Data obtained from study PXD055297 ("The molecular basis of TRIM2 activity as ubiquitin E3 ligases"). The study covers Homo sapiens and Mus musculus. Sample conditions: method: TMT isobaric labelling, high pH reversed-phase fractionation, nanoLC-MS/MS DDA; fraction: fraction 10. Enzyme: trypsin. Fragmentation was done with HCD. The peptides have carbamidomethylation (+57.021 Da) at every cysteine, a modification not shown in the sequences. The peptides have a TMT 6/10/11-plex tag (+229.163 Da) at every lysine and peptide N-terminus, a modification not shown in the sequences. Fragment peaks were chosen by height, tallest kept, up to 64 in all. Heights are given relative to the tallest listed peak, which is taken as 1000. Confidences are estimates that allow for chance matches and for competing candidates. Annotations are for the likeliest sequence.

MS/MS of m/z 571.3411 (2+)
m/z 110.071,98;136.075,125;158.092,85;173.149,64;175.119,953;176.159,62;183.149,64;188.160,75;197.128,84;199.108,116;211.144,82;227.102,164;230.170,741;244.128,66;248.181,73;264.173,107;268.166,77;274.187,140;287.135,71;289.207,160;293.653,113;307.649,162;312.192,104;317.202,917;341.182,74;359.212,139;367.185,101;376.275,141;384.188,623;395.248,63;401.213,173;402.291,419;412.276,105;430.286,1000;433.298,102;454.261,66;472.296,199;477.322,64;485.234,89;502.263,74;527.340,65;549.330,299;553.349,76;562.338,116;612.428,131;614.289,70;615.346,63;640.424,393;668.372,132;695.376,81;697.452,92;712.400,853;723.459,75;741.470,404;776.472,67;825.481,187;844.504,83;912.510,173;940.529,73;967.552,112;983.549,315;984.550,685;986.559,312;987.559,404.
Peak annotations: y1-17 = 158.092; y1 = 175.119; int. IP-28 = 183.149; int. TP = 199.108; int. IP = 211.144; int. PE = 227.102; tag ion = 230.170; y2-17 = 287.135; a1 = 289.207; int. PIT = 312.192; b1 = 317.202; y3-17 = 384.188; y3 = 401.213; a2 = 402.291; b2-18 = 412.276; b2 = 430.286; y4-17 = 485.234; y4 = 502.263; b3 = 527.340; p-18(2+) = 562.338; a4 = 612.428; y5 = 615.346; b4 = 640.424; y6-17 = 695.376; y6 = 712.400; b5-18 = 723.459; b5 = 741.470; y7 = 825.481
Putative peptide: SIPITPER, 99%
Mods: only the fixed ones; Elemental formula: C48[13C]4H89N12[15N]O15; Error: -2.6 ppm; Cleavages seen: 6 of 7; Cleavage: one end was not made by the enzyme